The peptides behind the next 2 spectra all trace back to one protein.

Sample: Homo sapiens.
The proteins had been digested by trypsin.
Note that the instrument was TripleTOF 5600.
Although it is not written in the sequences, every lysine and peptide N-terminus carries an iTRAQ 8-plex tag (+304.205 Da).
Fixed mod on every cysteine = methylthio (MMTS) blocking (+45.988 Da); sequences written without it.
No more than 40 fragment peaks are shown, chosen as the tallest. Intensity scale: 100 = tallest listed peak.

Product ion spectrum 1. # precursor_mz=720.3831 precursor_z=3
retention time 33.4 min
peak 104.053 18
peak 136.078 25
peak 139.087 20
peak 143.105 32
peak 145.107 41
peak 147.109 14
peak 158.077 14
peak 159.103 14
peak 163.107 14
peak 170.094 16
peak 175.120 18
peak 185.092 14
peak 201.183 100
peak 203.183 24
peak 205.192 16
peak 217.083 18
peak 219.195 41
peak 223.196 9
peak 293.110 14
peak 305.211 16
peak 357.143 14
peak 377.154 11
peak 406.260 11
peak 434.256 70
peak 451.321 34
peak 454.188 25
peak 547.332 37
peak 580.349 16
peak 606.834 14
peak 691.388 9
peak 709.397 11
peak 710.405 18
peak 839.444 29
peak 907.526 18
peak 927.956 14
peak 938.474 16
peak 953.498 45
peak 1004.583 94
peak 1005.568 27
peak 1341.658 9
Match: EIYENMAPGENKR - very high, 99%
Assignments:
104.053	immonium M
136.078	immonium Y
175.120	y1
406.260	a1
434.256	b1
547.332	b2
710.405	b3
839.444	b4
907.526	y5
953.498	b5
1004.583	y6

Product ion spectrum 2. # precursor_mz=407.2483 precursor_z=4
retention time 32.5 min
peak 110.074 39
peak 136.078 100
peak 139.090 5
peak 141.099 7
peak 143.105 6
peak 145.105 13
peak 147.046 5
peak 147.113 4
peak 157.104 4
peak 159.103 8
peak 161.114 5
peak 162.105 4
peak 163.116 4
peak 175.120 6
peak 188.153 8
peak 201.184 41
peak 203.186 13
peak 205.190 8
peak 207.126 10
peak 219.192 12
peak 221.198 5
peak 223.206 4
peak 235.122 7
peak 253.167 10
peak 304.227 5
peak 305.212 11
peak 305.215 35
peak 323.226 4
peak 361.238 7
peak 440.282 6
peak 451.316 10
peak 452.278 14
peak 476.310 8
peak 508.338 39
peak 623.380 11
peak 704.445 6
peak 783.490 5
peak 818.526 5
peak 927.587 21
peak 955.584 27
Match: FLRPHYGK - very high, 99%
Assignments:
110.074	immonium H
136.078	immonium Y
305.212	whole tag
361.238	b3++
451.316	y1
452.278	b1
508.338	y2
704.445	b3-NH3
818.526	b4
927.587	a5
955.584	b5

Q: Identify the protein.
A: 26S proteasome non-ATPase regulatory subunit 2 (PSMD2, Q13200).

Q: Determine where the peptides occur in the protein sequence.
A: FLRPHYGK (98-105), EIYENMAPGENKR (108-120).

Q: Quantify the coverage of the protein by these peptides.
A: Covered: 21 of 908 residues = 2%.